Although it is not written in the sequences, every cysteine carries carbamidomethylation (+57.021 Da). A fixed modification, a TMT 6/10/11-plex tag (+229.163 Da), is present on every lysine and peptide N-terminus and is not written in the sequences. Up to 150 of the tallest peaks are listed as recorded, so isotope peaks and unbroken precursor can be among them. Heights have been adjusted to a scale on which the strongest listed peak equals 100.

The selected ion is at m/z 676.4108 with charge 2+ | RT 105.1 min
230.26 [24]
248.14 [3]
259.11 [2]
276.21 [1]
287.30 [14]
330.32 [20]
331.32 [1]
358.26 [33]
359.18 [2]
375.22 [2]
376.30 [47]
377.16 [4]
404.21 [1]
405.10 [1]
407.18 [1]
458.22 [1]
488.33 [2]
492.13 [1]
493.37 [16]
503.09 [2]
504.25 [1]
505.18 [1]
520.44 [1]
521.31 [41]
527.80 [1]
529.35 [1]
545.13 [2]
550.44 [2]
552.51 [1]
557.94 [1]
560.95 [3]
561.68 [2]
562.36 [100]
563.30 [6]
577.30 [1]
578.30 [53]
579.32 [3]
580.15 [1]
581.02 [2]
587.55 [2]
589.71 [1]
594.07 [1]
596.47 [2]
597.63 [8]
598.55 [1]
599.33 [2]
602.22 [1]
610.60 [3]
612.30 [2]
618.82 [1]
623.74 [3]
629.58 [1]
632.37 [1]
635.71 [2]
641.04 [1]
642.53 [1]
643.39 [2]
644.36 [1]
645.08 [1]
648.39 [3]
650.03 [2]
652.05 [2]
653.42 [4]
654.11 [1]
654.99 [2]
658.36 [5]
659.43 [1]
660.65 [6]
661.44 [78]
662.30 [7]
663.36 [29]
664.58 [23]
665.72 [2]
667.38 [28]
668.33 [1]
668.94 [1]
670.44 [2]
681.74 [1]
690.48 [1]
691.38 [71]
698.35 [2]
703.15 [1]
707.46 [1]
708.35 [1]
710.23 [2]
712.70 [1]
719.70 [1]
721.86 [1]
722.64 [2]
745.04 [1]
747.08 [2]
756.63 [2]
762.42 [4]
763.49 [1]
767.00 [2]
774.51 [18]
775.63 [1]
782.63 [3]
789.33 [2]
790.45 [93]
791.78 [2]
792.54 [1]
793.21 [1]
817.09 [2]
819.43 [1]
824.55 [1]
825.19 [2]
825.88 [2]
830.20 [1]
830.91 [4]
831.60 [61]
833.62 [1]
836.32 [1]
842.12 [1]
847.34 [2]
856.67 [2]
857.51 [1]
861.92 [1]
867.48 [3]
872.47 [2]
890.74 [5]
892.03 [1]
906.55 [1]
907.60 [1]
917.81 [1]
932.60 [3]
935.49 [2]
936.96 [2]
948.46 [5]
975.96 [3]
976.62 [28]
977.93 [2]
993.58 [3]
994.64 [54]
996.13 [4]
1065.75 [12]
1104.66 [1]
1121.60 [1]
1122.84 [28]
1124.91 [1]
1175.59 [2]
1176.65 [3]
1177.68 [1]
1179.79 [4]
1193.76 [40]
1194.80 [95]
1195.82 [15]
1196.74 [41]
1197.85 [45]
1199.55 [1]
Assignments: [(376.30, "y1"), (562.36, "y2"), (661.44, "y3"), (774.51, "y4"), (831.60, "y5"), (994.64, "y6"), (1065.75, "y7"), (287.30, "b1"), (358.26, "b2"), (521.31, "b3"), (578.30, "b4"), (691.38, "b5"), (790.45, "b6"), (976.62, "b7"), (330.32, "a2"), (493.37, "a3"), (663.36, "a5"), (667.38, "precursor-18^2"), (377.16, "y1+i"), (563.30, "y2+i"), (579.32, "b4+i"), (662.30, "y3+i"), (775.63, "y4+i")]
ID: GAYGIVWK, very high
PTMs: only the fixed ones | Calculated mass: 1350.8066 Da | Error: +0.4 ppm | Backbone bonds with an ion: 7 of 7 | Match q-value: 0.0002 | Precursor neutral mass: 1350.807 Da

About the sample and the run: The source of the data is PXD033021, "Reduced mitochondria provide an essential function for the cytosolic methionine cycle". Sample species: Paratrimastix pyriformis. Sample conditions: material: cells; tmt channels: differential centrifugation subcellular fractions (LOPIT). Protein cleavage by trypsin. Instrument = Orbitrap Fusion; fragmentation = CID. Low-resolution MS/MS; allow 0.5 m/z on fragment masses.